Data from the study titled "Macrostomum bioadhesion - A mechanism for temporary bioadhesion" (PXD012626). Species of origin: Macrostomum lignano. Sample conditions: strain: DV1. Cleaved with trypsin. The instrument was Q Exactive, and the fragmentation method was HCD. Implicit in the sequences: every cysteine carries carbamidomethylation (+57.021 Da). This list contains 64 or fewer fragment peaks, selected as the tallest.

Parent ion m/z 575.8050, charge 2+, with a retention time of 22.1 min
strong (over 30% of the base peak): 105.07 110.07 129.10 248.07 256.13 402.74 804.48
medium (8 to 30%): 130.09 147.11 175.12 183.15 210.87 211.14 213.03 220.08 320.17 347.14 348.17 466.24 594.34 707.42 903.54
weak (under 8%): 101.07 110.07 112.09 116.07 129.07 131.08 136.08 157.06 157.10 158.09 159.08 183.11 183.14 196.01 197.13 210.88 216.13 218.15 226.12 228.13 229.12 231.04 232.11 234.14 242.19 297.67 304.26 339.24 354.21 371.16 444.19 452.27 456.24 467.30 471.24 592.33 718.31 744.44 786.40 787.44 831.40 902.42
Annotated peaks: 175.12 y1, 466.24 y4, 594.34 y5, 297.67 y5^2, 707.42 y6, 354.21 y6^2, 804.48 y7, 402.74 y7^2, 903.54 y8, 452.27 y8^2, 248.07 b2, 347.14 b3, 444.19 b4, 158.09 y1-NH3, 320.17 y2-H2O, 787.44 y7-NH3, 220.08 a2, 101.07 int GA-CO, 129.07 int GA, 183.15 int PI-CO, 197.13 int VP, 211.14 int PI, 242.19 int IK, 339.24 int PIK, 467.30 int PIKGA, 112.09 Imm-R-NH3, 136.08 Imm-Y
Sequence: SCVPIKGAYR
Confidence in the match: 99%
Error: -0.9 ppm
Neutral mass: 1149.595 Da